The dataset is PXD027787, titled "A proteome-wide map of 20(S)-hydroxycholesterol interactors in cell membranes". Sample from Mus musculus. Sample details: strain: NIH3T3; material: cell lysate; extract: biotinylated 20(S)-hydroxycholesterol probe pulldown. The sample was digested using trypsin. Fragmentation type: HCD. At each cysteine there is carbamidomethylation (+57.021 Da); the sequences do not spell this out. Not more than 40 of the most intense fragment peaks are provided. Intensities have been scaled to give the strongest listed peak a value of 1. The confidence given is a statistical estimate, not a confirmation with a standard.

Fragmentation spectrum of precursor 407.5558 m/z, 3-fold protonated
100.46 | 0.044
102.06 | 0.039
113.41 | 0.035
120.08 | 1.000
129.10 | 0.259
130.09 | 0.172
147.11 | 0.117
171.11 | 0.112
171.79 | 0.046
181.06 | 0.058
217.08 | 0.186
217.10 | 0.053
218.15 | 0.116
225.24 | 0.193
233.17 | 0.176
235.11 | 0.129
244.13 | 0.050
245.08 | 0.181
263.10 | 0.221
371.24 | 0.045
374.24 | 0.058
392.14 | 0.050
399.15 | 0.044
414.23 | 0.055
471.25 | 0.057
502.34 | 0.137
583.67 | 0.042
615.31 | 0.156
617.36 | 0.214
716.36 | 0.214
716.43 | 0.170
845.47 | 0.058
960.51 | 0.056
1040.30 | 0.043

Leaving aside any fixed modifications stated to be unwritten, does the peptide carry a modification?
The answer is no.

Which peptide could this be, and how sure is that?
LFDEVDKGVAK - 0.99

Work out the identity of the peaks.
147.11 [y1], 218.15 [y2], 374.24 [y4], 502.34 [y5], 617.36 [y6], 716.43 [y7], 845.47 [y8], 960.51 [y9], 129.10 [y1-H2O], 130.09 [y1-NH3], 414.23 [y8-H2O^2], 233.17 [a2], 171.11 [int. VA], 217.08 [int. DE-CO], 235.11 [int. FD-CO], 244.13 [int. DK], 245.08 [int. DE], 263.10 [int. FD], 392.14 [int. FDE], 102.06 [Imm-E], 120.08 [Imm-F]

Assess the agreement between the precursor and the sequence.
Since the calculated m/z is 407.5556, the error works out to +0.6 ppm.

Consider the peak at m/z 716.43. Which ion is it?
For m/z 716.43, the assignment is y7: the last 7 residues (VDKGVAK), charge 1+.

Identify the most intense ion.
m/z 120.08, ion Imm-F, the immonium ion of phenylalanine.